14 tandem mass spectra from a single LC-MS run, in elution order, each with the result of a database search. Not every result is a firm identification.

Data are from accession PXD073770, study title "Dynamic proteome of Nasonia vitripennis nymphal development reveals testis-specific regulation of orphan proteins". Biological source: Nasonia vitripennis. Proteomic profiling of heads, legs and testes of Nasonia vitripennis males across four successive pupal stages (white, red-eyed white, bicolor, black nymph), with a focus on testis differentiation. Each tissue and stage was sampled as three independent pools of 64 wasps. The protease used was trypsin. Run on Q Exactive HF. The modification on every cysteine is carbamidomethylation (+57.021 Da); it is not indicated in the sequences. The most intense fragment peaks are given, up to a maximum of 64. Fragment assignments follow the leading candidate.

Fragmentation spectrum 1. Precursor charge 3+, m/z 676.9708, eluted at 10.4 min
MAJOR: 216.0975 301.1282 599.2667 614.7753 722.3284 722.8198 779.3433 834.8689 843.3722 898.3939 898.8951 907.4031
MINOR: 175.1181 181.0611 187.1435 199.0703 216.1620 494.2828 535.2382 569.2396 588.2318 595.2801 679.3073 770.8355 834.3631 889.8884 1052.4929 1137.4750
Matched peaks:
175.1181 y1 +R
494.2828 y3 +YR
614.7753 y10^2
722.3284 y12^2 +SQ
779.3433 y13^2 +N
843.3722 y14^2 +Q
907.4031 y15^2 +Q
216.0975 b2 +SQ
770.8355 y13-NH3^2
834.3631 y14-H2O^2
834.8689 y14-NH3^2
898.3939 y15-H2O^2
898.8951 y15-NH3^2
199.0703 b2-NH3
Suggested sequence: SQQQNSQSTSSEQDYRR
Confidence: 90%
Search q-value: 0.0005 | Residues the ladder does not order: S1-Q2, S6-Q7, S8-D14, Y15-R16

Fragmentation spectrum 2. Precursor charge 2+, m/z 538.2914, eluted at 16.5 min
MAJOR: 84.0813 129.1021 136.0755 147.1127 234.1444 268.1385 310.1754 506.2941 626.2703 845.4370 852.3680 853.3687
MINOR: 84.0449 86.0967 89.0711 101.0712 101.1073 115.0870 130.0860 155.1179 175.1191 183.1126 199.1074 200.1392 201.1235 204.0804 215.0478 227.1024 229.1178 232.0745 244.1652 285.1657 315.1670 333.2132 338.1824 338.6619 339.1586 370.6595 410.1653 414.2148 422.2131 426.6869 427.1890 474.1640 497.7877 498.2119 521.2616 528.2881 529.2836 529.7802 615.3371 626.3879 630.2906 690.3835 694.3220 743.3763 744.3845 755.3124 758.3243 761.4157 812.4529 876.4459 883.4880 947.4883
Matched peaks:
147.1127 y1 +K
234.1444 y2 +S
333.2132 y3 +V
690.3835 y6 +PM(ox)I
761.4157 y7 +A
876.4459 y8 +D
947.4883 y9 +A
200.1392 b2 +KA
315.1670 b3 +D
630.2906 b6 +APM(ox)
743.3763 b7 +I
129.1021 y1-H2O
130.0860 y1-NH3
626.3879 y6-CH4SO
812.4529 y8-CH4SO
883.4880 y9-CH4SO
183.1126 b2-NH3
101.1073 a1
506.2941 prec-CH4SO^2
529.2836 prec-H2O^2
529.7802 prec-NH3^2
84.0813 imm K-NH3
86.0967 imm L/I
Suggested sequence: KADAPM(ox)IVSK
Confidence: 90%
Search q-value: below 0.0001 | Residues the ladder does not order: P5-M6

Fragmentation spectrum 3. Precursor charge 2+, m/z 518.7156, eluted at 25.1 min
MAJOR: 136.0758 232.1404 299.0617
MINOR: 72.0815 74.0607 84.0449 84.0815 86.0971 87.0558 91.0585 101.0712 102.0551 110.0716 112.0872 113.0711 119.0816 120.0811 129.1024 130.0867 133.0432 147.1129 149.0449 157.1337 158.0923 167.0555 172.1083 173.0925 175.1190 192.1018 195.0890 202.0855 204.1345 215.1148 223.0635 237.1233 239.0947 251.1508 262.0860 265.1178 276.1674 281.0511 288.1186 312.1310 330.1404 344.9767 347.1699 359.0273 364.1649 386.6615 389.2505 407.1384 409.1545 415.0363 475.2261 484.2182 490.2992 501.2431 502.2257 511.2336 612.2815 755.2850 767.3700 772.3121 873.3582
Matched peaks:
147.1129 y1 +K
204.1345 y2 +G
364.1649 y3 +C
511.2336 y4 +F
612.2815 y5 +T
772.3121 y6 +C
386.6615 y6^2
873.3582 y7 +T
265.1178 b2 +YT
129.1024 y1-H2O
130.0867 y1-NH3
755.2850 y6-NH3
407.1384 b3-H2O
237.1233 a2
409.1545 internal CTF
74.0607 imm T
84.0815 imm K-NH3
120.0811 imm F
133.0432 imm C(cam)
136.0758 imm Y
Suggested sequence: YTCTFCGK
Confidence: 99%
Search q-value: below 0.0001 | Residues the ladder does not order: none

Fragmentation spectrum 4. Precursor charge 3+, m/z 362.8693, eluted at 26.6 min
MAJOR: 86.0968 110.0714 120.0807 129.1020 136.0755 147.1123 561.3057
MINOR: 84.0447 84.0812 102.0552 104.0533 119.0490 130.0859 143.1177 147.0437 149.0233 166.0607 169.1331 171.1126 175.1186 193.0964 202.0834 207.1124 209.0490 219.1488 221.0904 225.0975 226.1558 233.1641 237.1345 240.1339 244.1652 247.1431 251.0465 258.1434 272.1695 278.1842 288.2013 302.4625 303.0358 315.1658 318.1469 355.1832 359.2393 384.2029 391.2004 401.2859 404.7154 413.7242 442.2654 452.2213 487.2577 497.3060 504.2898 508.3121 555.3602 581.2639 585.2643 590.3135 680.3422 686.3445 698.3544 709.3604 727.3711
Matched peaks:
147.1123 y1 +K
590.3135 y5
727.3711 y6 +H
413.7242 y7^2 +V
487.2577 y8^2 +F
698.3544 b6
129.1020 y1-H2O
130.0859 y1-NH3
258.1434 y2-H2O
709.3604 y6-H2O
355.1832 y6-H2O^2
404.7154 y7-H2O^2
233.1641 a2
202.0834 internal SN
219.1488 internal FV-CO
225.0975 internal HS
237.1345 internal VH
247.1431 internal FV
315.1658 internal SNL
384.2029 internal FVH
452.2213 internal HSNL
84.0447 imm E-H2O
84.0812 imm K-NH3
86.0968 imm L/I
102.0552 imm E
110.0714 imm H
120.0807 imm F
Suggested sequence: IFVHSNLEK
Confidence: 99%
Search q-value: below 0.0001 | Residues the ladder does not order: S5-N6, L7-E8

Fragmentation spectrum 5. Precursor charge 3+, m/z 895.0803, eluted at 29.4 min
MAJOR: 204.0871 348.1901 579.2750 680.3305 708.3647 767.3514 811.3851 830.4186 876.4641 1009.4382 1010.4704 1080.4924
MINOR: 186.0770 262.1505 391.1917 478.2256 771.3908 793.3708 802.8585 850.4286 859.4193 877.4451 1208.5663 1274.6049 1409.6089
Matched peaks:
262.1505 y2 +SR
391.1917 y3 +E
478.2256 y4 +S
579.2750 y5 +T
680.3305 y6 +T
767.3514 y7 +S
1009.4382 y9 +NQ
1080.4924 y10 +A
1208.5663 y11 +Q
1409.6089 y13 +SN
811.3851 b9
1274.6049 b13
793.3708 b9-H2O
Suggested sequence: APPATANSTSTFQSNQANQSTTSESR
Confidence: 90%
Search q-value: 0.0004 | Residues the ladder does not order: A1-T9, S10-Q13, S14-N15, N18-Q19, S25-R26

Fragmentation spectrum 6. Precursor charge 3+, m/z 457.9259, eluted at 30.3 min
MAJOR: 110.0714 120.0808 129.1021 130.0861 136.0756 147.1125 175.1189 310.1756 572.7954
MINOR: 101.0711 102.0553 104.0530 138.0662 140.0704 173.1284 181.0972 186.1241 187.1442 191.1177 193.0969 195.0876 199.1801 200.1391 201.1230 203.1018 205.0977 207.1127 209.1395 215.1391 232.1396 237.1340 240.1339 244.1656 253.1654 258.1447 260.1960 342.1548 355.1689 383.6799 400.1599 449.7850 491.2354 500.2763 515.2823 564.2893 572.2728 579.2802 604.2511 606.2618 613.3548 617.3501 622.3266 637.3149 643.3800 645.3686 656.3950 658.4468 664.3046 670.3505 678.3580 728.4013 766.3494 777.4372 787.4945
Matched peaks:
147.1125 y1 +K
617.3501 y5
205.0977 b2 +FG
342.1548 b3 +H
129.1021 y1-H2O
130.0861 y1-NH3
258.1447 y2-H2O
102.0553 imm E
110.0714 imm H
120.0808 imm F
Suggested sequence: FGHTIAKEVLEK
Confidence: 90%
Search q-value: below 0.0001 | Residues the ladder does not order: F1-G2, T4-K7, E8-E11

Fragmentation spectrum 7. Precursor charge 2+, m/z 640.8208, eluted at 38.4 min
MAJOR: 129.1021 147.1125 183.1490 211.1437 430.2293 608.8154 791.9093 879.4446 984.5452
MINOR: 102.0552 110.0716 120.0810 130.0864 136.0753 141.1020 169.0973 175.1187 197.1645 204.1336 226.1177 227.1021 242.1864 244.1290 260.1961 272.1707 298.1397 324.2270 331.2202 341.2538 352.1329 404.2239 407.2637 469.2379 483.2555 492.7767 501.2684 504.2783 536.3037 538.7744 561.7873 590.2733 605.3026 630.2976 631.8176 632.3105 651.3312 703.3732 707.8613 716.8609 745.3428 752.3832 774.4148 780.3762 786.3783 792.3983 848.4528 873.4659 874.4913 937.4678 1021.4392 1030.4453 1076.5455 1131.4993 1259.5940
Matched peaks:
147.1125 y1 +K
260.1961 y2 +L
407.2637 y3 +F
536.3037 y4 +E
651.3312 y5 +D
780.3762 y6 +E
879.4446 y7 +V
504.2783 y8^2 +K
561.7873 y9^2 +D
605.3026 y10^2 +S
501.2684 b5
630.2976 b6 +E
745.3428 b7 +D
1021.4392 b9 +EF
129.1021 y1-H2O
130.0864 y1-NH3
242.1864 y2-H2O
483.2555 b5-H2O
631.8176 prec-H2O^2
632.3105 prec-NH3^2
430.2293 internal SDKV
102.0552 imm E
120.0810 imm F
Suggested sequence: ASDKVEDEFLK
Confidence: 99%
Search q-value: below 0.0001 | Residues the ladder does not order: none

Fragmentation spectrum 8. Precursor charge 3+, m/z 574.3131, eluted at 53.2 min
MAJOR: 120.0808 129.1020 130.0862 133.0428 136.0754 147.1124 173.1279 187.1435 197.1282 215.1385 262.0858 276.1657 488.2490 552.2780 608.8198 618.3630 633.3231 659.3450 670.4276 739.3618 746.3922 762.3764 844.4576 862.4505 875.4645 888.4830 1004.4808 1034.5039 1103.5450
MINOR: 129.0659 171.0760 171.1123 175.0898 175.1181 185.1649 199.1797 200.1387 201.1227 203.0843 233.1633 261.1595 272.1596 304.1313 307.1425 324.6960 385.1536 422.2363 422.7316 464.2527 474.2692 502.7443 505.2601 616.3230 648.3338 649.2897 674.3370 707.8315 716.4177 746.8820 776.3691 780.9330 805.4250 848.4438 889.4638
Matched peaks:
147.1124 y1 +K
505.2601 y5
633.3231 y6 +Q
746.3922 y7 +L
805.4250 b6
862.4505 b7 +G
129.1020 y1-H2O
130.0862 y1-NH3
200.1387 y2-H2O
201.1227 y2-NH3
659.3450 b5-NH3
136.0754 imm Y
Suggested sequence: RKDYLEGILQAESAK
Confidence: 90%
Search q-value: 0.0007 | Residues the ladder does not order: R1-E6, A11-A14

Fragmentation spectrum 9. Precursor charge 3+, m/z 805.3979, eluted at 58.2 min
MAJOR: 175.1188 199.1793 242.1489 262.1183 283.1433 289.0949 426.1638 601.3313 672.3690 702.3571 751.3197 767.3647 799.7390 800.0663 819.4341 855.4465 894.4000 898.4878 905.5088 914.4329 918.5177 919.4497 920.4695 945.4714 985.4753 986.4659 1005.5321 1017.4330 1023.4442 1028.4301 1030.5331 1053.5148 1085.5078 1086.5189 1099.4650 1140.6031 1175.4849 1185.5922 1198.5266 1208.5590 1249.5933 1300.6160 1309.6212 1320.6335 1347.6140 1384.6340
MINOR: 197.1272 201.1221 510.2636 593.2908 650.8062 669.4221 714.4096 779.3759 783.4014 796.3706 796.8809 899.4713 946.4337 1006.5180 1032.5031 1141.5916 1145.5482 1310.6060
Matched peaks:
1175.4849 y10
702.3571 b7
898.4878 b9 +PV
1140.6031 b11 +IE
783.4014 b15-H2O^2
855.4465 b17-H2O^2
Suggested sequence: KMAASVNPVIEVTENSGEYTM(ox)K
Confidence: 60%
Further peaks fit a co-eluting peptide: FNSDDPNFPTEGLR (2+, m/z 804.87): y1 175.1188, b2 262.1183, y6 672.3690, y7 819.4341, y9 1030.5331, y12 1347.6140

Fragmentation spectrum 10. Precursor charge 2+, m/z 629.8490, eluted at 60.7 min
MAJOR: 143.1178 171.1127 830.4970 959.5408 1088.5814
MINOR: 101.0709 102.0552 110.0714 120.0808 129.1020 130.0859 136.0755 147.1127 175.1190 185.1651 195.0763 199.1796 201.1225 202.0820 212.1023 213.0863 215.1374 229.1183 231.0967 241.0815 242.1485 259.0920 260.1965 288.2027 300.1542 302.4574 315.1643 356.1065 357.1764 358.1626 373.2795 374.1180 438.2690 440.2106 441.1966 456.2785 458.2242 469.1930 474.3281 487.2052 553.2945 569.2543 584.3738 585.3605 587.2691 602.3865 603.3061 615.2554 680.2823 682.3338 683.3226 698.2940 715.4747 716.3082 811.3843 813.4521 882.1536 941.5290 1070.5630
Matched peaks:
147.1127 y1 +K
260.1965 y2 +I
373.2795 y3 +I
474.3281 y4 +T
602.3865 y5 +Q
715.4747 y6 +I
830.4970 y7 +D
959.5408 y8 +E
1088.5814 y9 +E
171.1127 b2 +AV
300.1542 b3 +E
129.1020 y1-H2O
130.0859 y1-NH3
584.3738 y5-H2O
585.3605 y5-NH3
941.5290 y8-H2O
1070.5630 y9-H2O
143.1178 a2
201.1225 internal VE-CO
215.1374 internal TI
229.1183 internal VE
231.0967 internal EE-CO
241.0815 internal EE-H2O
242.1485 internal IQ
259.0920 internal EE
356.1065 internal EED-H2O
357.1764 internal DIQ
358.1626 internal VEE
374.1180 internal EED
456.2785 internal IQTI
458.2242 internal DIQT
487.2052 internal EEDI
101.0709 imm Q
102.0552 imm E
Suggested sequence: AVEEDIQTIIK
Confidence: 99%
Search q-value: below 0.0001 | Residues the ladder does not order: A1-V2

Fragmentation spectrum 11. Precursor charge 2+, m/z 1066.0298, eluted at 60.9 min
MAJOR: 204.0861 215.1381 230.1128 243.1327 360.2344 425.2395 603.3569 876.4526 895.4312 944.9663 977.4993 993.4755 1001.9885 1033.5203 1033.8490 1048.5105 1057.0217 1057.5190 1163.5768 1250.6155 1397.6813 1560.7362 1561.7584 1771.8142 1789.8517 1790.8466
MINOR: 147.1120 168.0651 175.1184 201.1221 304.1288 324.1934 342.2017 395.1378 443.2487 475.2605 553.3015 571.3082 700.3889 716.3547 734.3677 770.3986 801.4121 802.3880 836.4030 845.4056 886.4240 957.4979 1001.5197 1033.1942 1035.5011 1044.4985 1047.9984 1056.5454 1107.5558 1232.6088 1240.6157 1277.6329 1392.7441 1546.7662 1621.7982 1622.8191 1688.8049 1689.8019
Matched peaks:
147.1120 y1 +K
360.2344 y3 +GR
475.2605 y4 +D
603.3569 y5 +K
876.4526 y8 +GTD
977.4993 y9 +T
1163.5768 y10 +W
1250.6155 y11 +S
1397.6813 y12 +F
1560.7362 y13 +Y
1688.8049 y14 +Q
1789.8517 y15 +T
895.4312 y15^2
944.9663 y16^2 +V
243.1327 b2 +EL
342.2017 b3 +V
443.2487 b4 +T
571.3082 b5 +Q
734.3677 b6 +Y
1771.8142 b15
886.4240 b15^2
801.4121 y7-H2O
1232.6088 y11-H2O
836.4030 y14-NH3^2
324.1934 b3-H2O
425.2395 b4-H2O
553.3015 b5-H2O
716.3547 b6-H2O
215.1381 a2
1057.0217 prec-H2O^2
1057.5190 prec-NH3^2
201.1221 internal VT
230.1128 internal TQ
1689.8019 y14 13C
1790.8466 y15 13C
Suggested sequence: ELVTQYFSWTGTDKDGRK
Confidence: 99%
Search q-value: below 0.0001 | Residues the ladder does not order: E1-L2, G11-D13, G16-R17

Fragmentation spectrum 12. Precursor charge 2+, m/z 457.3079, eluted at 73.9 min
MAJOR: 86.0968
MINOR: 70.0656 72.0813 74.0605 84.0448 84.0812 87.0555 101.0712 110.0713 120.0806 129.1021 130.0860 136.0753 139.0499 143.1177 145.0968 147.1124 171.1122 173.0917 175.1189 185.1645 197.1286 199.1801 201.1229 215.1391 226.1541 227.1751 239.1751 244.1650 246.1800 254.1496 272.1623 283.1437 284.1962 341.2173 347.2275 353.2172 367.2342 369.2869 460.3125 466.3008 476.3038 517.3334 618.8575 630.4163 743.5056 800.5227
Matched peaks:
147.1124 y1 +K
246.1800 y2 +V
347.2275 y3 +T
460.3125 y4 +I
517.3334 y5 +G
630.4163 y6 +L
743.5056 y7 +L
800.5227 y8 +G
171.1122 b2 +LG
284.1962 b3 +L
129.1021 y1-H2O
130.0860 y1-NH3
143.1177 a2
197.1286 internal IT-H2O
199.1801 internal LL-CO
201.1229 internal TV
215.1391 internal IT
227.1751 internal LL
254.1496 internal GIT-H2O
272.1623 internal GIT
341.2173 internal GLLG
72.0813 imm V
74.0605 imm T
84.0812 imm K-NH3
86.0968 imm L/I
Suggested sequence: LGLLGITVK
Confidence: 99%
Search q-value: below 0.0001 | Residues the ladder does not order: none

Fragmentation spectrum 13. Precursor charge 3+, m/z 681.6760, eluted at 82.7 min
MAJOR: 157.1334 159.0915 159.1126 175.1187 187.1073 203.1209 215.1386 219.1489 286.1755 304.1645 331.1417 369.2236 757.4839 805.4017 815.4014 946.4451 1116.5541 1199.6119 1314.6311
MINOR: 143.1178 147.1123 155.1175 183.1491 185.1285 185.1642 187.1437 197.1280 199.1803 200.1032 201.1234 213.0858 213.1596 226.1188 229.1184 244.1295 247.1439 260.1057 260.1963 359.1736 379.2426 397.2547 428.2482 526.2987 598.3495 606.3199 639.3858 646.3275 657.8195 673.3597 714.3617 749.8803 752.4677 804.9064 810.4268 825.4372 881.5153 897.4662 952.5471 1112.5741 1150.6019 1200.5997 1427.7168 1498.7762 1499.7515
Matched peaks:
147.1123 y1 +K
260.1963 y2 +L
397.2547 y3 +H
526.2987 y4 +E
639.3858 y5 +L
752.4677 y6 +L
881.5153 y7 +E
952.5471 y8 +A
1112.5741 y9 +C
1199.6119 y10 +S
1314.6311 y11 +D
657.8195 y11^2
1427.7168 y12 +L
714.3617 y12^2
749.8803 y13^2 +A
187.1073 b2 +SV
286.1755 b3 +V
379.2426 y3-H2O
804.9064 y14-H2O^2
805.4017 y14-NH3^2
159.1126 a2
157.1334 internal AL-CO
185.1285 internal AL
200.1032 internal QA
201.1234 internal LD-CO
229.1184 internal LD
260.1057 internal MQ
331.1417 internal MQA
359.1736 internal VMQ
Suggested sequence: SVVMQALDSCAELLEHLK
Confidence: 90%
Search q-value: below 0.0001 | Residues the ladder does not order: S1-V2, M4-Q5

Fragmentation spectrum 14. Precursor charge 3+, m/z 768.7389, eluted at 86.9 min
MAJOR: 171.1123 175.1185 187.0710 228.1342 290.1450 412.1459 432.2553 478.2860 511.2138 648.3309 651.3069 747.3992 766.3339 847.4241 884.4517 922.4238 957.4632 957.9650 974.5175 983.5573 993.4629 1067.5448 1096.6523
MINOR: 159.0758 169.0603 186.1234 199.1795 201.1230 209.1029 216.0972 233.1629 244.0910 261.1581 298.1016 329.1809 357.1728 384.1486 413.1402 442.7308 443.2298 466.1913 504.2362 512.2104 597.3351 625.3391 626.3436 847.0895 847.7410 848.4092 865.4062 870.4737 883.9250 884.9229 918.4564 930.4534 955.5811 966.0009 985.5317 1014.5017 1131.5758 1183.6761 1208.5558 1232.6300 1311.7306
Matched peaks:
175.1185 y1 +R
290.1450 y2 +D
504.2362 y4 +VD
651.3069 y5 +F
766.3339 y6 +D
865.4062 y7 +V
922.4238 y8 +G
993.4629 y9 +A
1208.5558 y11 +SQ
974.5175 y17^2
1067.5448 y19^2 +GE
171.1123 b2 +GL
228.1342 b3 +G
357.1728 b4 +E
870.4737 b8
983.5573 b9 +I
1096.6523 b10 +L
1183.6761 b11 +S
1311.7306 b12 +Q
966.0009 y17-NH3^2
329.1809 a4
159.0758 internal GE-CO
169.0603 internal GE-H2O
187.0710 internal GE
201.1230 internal LS
216.0972 internal SQ
233.1629 internal FI-CO
261.1581 internal FI
Suggested sequence: GLGEPIRFILSQAGVDFVDDR
Confidence: 99%
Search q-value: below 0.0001 | Residues the ladder does not order: G1-L2, P5-F8, V18-D19